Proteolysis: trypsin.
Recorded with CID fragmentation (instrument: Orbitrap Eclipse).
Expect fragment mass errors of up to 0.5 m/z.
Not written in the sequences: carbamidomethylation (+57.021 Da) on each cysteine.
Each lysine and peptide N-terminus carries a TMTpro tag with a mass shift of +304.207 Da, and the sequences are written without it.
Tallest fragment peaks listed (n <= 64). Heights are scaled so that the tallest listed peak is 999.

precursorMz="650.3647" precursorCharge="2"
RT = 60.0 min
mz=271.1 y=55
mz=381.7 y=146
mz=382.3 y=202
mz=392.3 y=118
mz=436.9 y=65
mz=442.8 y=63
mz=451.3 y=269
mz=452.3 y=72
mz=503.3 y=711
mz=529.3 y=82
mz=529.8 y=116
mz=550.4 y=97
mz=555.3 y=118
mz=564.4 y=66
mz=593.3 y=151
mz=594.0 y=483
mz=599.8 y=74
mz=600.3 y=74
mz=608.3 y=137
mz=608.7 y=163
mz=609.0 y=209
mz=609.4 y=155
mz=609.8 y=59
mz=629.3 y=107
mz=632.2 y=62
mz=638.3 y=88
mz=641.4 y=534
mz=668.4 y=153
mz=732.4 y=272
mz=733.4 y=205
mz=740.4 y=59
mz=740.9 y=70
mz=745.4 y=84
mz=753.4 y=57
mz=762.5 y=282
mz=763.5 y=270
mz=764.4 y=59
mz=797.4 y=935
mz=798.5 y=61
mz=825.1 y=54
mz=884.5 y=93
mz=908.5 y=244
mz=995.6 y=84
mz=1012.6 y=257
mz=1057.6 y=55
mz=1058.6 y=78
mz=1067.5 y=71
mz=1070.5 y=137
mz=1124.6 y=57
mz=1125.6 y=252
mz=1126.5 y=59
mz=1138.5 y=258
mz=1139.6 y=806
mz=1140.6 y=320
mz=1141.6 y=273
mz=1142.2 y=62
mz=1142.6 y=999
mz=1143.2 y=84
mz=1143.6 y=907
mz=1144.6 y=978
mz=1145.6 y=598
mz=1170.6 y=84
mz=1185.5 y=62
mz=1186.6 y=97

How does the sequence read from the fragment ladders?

The precursor ion (m/z 650.3647, charge 2+) has a neutral mass of 1298.715 Da.

With water plus a proton (19.018) as the starting point, the y ladder from the C-terminus reads:
y? 503.3: +484.3 = a gap (residues unknown)
y? 632.2: +128.9 = E
y? 745.4: +113.2 = L/I
y? 908.5: +163.1 = Y
From the final y ion to the whole peptide (MH+): 391.2 = S with the terminal +304.21

b ladder, read from the N-terminal end, beginning with a proton (1.007):
b1 392.3: +391.3 = S with the terminal +304.21
b2 555.3: +163.0 = Y
b3 668.4: +113.1 = L/I
b4 797.4: +129.0 = E
b5 884.5: +87.1 = S
b6 1012.6: +128.1 = Q
b7 1125.6: +113.0 = L/I
Beyond the last b ion, up to the whole peptide (MH+, less water): 156.1 = R

The peptide comes out as SYLESQLR, calculated mass 1298.716 Da. Caveat: nothing in these steps tells L from I.

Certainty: almost certain, 99%
Peak annotations:
| m/z | ion |
|---|---|
| 503.3 | y4 |
| 632.2 | y5 |
| 745.4 | y6 |
| 908.5 | y7 |
| 392.3 | b1 |
| 555.3 | b2 |
| 668.4 | b3 |
| 797.4 | b4 |
| 884.5 | b5 |
| 1012.6 | b6 |
| 1125.6 | b7 |
| 271.1 | y2-NH3 |
| 995.6 | b6-NH3 |
| 641.4 | precursor-H2O^2 |
| 798.5 | b4 13C |
| 1126.5 | b7 13C |